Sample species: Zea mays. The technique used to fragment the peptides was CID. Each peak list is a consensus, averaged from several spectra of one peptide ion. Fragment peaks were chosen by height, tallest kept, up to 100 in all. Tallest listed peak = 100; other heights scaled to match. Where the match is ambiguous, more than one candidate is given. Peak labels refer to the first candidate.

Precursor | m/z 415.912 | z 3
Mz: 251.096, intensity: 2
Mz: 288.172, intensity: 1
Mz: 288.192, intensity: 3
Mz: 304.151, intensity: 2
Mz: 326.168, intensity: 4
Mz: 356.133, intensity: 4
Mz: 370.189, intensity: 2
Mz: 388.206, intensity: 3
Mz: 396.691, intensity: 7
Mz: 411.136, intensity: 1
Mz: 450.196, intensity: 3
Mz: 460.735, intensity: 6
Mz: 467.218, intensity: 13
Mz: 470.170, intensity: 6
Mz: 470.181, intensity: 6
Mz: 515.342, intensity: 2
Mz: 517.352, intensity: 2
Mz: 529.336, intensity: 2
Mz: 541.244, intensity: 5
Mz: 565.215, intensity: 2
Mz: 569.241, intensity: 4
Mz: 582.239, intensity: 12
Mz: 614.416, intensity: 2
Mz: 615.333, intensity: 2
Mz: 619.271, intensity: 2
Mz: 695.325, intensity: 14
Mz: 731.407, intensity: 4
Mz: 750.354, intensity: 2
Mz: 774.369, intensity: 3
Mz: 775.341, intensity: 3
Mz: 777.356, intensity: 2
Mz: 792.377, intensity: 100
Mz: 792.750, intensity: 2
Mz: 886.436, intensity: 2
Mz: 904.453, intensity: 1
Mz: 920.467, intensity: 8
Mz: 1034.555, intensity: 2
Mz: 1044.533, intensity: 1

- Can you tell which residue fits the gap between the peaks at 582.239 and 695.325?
  Observed 113.086, residue mass 113.084, matched to leucine or isoleucine (L/I).

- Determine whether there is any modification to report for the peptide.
  No.

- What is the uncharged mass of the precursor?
  The expression (m/z − 1.00728) × 3 evaluates to 1244.714 Da.

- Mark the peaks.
  y2 304.151
y3 467.218
y4 582.239
y5 695.325
y6 792.377
y6++ 396.691
y7 920.467
y7++ 460.735
y3-NH3 450.196
y4-NH3 565.215
y6-H2O 774.369
y6-NH3 775.341
PLD internal 326.168

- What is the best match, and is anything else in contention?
  IVLKPLDYER (99%)